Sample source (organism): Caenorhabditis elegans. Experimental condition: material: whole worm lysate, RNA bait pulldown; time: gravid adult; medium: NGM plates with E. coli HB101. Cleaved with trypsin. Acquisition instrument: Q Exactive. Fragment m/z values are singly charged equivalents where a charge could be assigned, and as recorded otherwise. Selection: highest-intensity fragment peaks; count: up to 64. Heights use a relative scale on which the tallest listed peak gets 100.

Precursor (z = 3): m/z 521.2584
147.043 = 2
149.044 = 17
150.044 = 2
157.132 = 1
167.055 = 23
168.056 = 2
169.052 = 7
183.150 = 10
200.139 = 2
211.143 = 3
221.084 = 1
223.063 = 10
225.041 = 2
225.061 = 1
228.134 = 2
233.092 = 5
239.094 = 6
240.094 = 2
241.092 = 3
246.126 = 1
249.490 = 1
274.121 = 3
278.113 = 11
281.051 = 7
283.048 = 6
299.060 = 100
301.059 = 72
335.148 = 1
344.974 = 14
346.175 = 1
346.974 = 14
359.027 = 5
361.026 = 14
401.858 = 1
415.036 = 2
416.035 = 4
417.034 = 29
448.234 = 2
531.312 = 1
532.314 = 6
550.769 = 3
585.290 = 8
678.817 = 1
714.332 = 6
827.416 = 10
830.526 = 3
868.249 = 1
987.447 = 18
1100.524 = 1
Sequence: YNLALC[Carbamidomethyl]LEHLC[Carbamidomethyl]R (high, 90%)
Modified residues: carbamidomethylation on C6 and carbamidomethylation on C11 | Elemental formula: C67H108N20O19S2 | Theoretical neutral mass: 1560.7541 Da | Precursor mass error: -0.5 ppm | Explained intensity: 13% | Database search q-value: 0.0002 | Organism: Caenorhabditis elegans
Fragment matches: 278.113 (b2), 335.148 (y2), 448.234 (y3), 550.769 (y8^2), 585.290 (y4), 714.332 (y5), 827.416 (y6), 987.447 (y7), 1100.524 (y8)